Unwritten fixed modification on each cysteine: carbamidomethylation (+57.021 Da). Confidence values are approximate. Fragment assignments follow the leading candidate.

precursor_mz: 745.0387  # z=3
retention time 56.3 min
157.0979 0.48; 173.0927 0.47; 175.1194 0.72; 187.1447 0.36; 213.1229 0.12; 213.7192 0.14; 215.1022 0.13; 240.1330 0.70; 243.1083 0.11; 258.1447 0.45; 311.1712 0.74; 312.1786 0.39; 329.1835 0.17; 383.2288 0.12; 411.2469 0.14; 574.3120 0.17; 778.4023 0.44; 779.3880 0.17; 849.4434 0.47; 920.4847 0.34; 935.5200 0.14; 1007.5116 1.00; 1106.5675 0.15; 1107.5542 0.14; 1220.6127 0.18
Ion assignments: 157.0979 is b2, 173.0927 is internal TA, 175.1194 is y1, 215.1022 is internal VD, 240.1330 is b3-H2O, 243.1083 is internal QN, 258.1447 is b3, 311.1712 is b4-H2O, 312.1786 is y2, 329.1835 is b4, 411.2469 is y3, 574.3120 is y4, 778.4023 is y6, 849.4434 is y7, 920.4847 is y8, 1007.5116 is y9, 1106.5675 is y10, 1220.6127 is y11
Peptide candidates:
#1 GVTAVDVNEQNVSAAGFYVHR	99%
Mods: none
Calculated mass: 2232.0923 Da
Precursor mass error: +0.9 ppm
Bond coverage: 13 of 20
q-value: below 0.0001
Precursor neutral mass: 2232.094 Da
Order not fixed by the main ion series: G1-V2, V5-Q10, G16-F17

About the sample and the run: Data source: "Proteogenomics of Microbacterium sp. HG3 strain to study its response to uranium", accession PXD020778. The material is from Microbacterium sp. Experimental condition: strain: HG3. Peptides were produced with trypsin as the protease. Measured on Q Exactive HF.